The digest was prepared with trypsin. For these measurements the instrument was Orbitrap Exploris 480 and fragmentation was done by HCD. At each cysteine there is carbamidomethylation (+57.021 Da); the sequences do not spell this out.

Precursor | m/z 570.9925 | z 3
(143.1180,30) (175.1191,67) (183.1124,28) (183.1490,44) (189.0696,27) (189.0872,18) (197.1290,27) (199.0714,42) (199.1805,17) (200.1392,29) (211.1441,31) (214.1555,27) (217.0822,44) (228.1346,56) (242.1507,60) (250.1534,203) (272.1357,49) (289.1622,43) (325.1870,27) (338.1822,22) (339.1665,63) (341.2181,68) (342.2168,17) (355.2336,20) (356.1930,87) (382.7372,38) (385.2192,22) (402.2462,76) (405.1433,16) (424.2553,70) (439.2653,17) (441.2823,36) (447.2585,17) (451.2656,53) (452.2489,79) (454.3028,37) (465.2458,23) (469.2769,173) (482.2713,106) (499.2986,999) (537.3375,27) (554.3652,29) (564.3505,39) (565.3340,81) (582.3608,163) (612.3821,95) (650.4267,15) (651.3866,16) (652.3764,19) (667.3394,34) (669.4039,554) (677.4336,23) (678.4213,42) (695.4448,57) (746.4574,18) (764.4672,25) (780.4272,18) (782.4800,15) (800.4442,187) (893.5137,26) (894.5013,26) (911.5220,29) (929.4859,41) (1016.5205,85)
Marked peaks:
175.1191 y1 +R
289.1622 y2 +N
402.2462 y3 +L
499.2986 y4 +P
250.1534 y4(2+)
612.3821 y5 +L
669.4039 y6 +G
800.4442 y7 +M
929.4859 y8 +E
465.2458 y8(2+)
1016.5205 y9 +S
242.1507 b2 +QL
356.1930 b3 +N
469.2769 b4 +I
582.3608 b5 +L
695.4448 b6 +I
782.4800 b7 +S
911.5220 b8 +E
272.1357 y2-NH3
385.2192 y3-NH3
482.2713 y4-NH3
652.3764 y6-NH3
338.1822 b3-H2O
339.1665 b3-NH3
451.2656 b4-H2O
452.2489 b4-NH3
564.3505 b5-H2O
565.3340 b5-NH3
677.4336 b6-H2O
678.4213 b6-NH3
764.4672 b7-H2O
893.5137 b8-H2O
894.5013 b8-NH3
214.1555 a2
441.2823 a4
554.3652 a5
183.1490 internal LP-CO
189.0696 internal MG
189.0872 internal SE-CO
199.0714 internal SE-H2O
200.1392 internal LN-CO
211.1441 internal LP
217.0822 internal SE
228.1346 internal LN
325.1870 internal PLN
341.2181 internal LNI
405.1433 internal SEMG
454.3028 internal LNIL
Suggested sequence: QLNILISEMGLPLNR, probability 0.99
Elemental formula: C75H131N21O22S
Mass error: +3.4 ppm
Intensity explained: 91%
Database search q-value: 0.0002
Observed mass: 1709.956 Da
Order not fixed by the main ion series: Q1-L2